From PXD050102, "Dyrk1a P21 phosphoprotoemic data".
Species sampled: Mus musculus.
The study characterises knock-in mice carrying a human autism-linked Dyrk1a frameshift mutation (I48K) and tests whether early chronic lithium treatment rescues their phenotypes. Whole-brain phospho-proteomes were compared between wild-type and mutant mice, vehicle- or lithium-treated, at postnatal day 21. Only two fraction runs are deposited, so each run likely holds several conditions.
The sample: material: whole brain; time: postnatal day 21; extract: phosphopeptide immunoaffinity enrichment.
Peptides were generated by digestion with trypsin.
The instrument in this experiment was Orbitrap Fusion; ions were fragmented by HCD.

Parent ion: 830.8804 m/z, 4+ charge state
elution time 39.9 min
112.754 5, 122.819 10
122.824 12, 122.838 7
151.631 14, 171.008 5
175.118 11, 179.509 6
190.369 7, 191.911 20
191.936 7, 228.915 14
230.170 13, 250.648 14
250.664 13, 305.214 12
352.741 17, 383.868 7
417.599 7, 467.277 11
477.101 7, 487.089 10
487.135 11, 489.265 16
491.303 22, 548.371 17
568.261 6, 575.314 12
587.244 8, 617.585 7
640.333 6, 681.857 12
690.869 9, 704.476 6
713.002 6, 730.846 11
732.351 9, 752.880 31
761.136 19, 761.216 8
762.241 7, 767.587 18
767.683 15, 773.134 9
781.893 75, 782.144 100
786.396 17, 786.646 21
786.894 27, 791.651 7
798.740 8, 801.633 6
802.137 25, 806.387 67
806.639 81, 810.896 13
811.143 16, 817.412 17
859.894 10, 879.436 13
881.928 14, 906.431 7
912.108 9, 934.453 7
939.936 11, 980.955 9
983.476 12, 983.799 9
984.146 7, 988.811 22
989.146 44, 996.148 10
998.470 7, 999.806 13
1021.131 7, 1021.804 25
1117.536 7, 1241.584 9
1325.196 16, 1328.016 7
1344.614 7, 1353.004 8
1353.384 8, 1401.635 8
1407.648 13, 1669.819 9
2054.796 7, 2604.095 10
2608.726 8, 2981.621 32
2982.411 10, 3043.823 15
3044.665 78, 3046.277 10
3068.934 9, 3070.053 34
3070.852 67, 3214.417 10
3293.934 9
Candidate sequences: {"(+304.21)-S(+79.97)DNEK(+304.21)T(+79.97)DEEPEESEGGDRPK(+304.21)": 0.99}
Modified residues: a TMTpro tag on the N-terminus, phosphorylation on S1, a TMTpro tag on K5, phosphorylation on T6 and a TMTpro tag on K20 | Molecular formula: C112[13C]21H215N29[15N]6O58P2 | Precursor mass error: -0.8 ppm | Cleavages seen: 8 of 19 | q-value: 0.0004 | Source protein: Transmembrane protein 169 (Tmem169, Q8BG50) | Position in protein: 57-76 | Measured neutral mass: 3319.492 Da | Residues whose order the peaks leave open: S1-D2, N3-D7, P10-E12, S13-E14, G15-D17, P19-K20
Explained peaks: 548.371 = y2 +PK(+304.21) | 704.476 = y3 +R | 352.741 = y3++ | 467.277 = y6++ +GGD | 575.314 = y8++ +SE | 752.880 = y11++ +PEE | 817.412 = y12++ +E | 881.928 = y13++ +E | 912.108 = y18+++ | 587.244 = b2 +(+304.21)-S(+79.97)D | 980.955 = y15-H3PO4++ | 489.265 = b2-H3PO4 | 732.351 = b4-H3PO4 | 730.846 = b7-H3PO4++ | 859.894 = b9-H3PO4++ | 806.387 = p-H3PO4++++ | 305.214 = intact tag | 806.639 = p-H3PO4++++ 13C